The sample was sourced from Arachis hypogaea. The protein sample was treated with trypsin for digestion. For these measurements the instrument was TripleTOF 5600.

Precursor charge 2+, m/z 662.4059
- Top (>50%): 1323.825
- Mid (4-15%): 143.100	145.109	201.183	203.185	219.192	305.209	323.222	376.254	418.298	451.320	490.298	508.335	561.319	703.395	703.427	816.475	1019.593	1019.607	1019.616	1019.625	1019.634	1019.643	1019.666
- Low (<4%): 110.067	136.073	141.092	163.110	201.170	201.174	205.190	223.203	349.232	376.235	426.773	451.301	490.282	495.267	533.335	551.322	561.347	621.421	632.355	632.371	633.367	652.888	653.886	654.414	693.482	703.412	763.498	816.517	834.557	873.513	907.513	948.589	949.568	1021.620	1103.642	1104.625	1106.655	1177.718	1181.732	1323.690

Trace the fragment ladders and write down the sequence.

The precursor, m/z 662.4059 with charge state 2+, has neutral mass 1322.797 Da.

The y series is read from the C-terminus and starts from water plus a proton (19.018):
y1 451.320: +432.302 = K(+304.21)
y2 508.335: +57.015 = G
y3 621.421: +113.086 = L/I
y5 763.498: +142.077 = maybe A + A
y7 948.589: +185.091 = a gap (could be A + N, or G + Q, in either order)
MH+ minus the last y ion: 375.22 = A with the terminal +304.21

b-ion ladder, read starting at the N-terminus, from a single proton (1.007):
b1 376.254: +375.247 = A with the terminal +304.21
b2 490.298: +114.044 = N
b3 561.319: +71.021 = A
b4 632.371: +71.052 = A
b5 703.412: +71.041 = A
b7 873.513: +170.101 = a gap (could be A + V, or G + L/I, in either order)
Step from the last b ion to MH+ less water: 432.28 = K(+304.21)

(+304.21)-ANAAALGK(+304.21) matches; calculated mass 1322.813 Da. The masses do not tell L from I, so that choice is not read from the ladders.

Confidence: 99%
Annotation: 451.320 (y1 +K(+304.21)), 508.335 (y2 +G), 621.421 (y3 +L), 763.498 (y5 +AA), 948.589 (y7 +NA), 376.254 (b1 +(+304.21)-A), 490.298 (b2 +N), 561.319 (b3 +A), 632.371 (b4 +A), 703.412 (b5 +A), 816.475 (b6 +L), 873.513 (b7 +G), 533.335 (a3), 1323.825 (prec)